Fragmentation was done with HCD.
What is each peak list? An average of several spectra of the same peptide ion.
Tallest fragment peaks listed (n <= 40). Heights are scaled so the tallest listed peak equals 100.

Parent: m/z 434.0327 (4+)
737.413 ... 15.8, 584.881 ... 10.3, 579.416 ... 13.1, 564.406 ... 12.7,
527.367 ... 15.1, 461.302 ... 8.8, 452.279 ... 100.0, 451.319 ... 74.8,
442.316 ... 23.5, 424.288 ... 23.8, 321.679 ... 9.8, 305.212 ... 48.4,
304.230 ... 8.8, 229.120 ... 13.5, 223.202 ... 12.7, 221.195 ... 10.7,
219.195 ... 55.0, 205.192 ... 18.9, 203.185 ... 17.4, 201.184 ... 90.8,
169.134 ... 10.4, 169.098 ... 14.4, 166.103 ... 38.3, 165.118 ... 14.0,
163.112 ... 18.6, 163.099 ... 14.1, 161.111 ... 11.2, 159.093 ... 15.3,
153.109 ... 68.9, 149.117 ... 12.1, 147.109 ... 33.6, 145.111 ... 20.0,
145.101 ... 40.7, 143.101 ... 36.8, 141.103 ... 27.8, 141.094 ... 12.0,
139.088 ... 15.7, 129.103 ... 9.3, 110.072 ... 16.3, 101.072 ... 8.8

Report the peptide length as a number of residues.
7 residues long.

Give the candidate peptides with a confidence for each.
{"(+304.21)-FIN(+0.98)GLK(+304.21)K(+304.21)": 0.99}

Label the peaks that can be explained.
y1 451.319
y2^2+ 442.316
y4^2+ 527.367
y5^2+ 584.881
b1 452.279
b4 737.413
a1 424.288
tag ion 305.212

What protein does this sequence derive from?
Large ribosomal subunit protein bL20 (rplT, P0A7L3), residues 79 to 85.

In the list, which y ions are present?
y1, y2, y4 and y5.